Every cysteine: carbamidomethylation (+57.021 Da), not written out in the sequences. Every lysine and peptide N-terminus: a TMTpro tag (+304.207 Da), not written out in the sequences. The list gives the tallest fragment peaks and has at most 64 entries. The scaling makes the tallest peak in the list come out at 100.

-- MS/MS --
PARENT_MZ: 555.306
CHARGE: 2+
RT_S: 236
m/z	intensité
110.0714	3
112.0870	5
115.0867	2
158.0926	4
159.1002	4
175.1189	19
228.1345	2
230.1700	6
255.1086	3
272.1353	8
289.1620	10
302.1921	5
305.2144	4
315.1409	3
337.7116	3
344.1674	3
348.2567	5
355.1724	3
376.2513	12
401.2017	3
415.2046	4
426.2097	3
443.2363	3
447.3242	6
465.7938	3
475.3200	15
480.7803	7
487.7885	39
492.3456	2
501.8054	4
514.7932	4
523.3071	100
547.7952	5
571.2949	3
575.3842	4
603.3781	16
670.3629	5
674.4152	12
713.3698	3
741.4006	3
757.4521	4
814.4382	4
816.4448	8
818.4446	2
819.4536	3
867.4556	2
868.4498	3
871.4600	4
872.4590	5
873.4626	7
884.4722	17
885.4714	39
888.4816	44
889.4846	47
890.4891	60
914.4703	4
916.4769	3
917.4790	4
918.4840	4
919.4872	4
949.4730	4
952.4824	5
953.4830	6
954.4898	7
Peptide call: AVQAM(ox)NR [confident, 99%]
PTMs: oxidation on M5
Chemical formula: C39[13C]7H81N13[15N]2O14S
Calculated mass: 1108.5984 Da
Bond coverage: 6 of 6
Residues the ladder does not order: none
Identified fragments: 112.0870 [immonium R-NH3], 158.0926 [y1-NH3], 175.1189 [y1], 272.1353 [y2-NH3], 289.1620 [y2], 305.2144 [tag ion], 348.2567 [a1], 376.2513 [b1], 443.2363 [y4-CH4SO], 447.3242 [a2], 475.3200 [b2], 523.3071 [precursor-CH4SO++], 571.2949 [y5-CH4SO], 575.3842 [a3], 603.3781 [b3], 670.3629 [y6-CH4SO], 674.4152 [b4], 757.4521 [b5-CH4SO], 917.4790 [b6-H2O], 918.4840 [b6-H2O isotope], 919.4872 [b6-H2O 2nd isotope]

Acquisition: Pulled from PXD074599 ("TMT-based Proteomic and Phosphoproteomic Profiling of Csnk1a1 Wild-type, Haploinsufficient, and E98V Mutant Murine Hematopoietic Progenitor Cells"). The sample is from Mus musculus. The study profiles the proteome and phosphoproteome of murine hematopoietic progenitor cells carrying different Csnk1a1 genotypes: wild type, heterozygous floxed, Cre-excised haploinsufficient (modelling del(5q) MDS) and the E98V point mutant. All genotypes were multiplexed with TMTpro 16-plex labelling, and the pooled peptides were high-pH fractionated, with phosphopeptides enriched for the phosphoproteome. Sample conditions: material: hematopoietic progenitor cells; extract: total proteome; mixed genotypes: Csnk1a1 wild type, heterozygous floxed, haploinsufficient, E98V mutant; fraction: 28. Enzyme used for proteolysis: trypsin. Mass spectrometer Orbitrap Exploris 480, fragmentation HCD.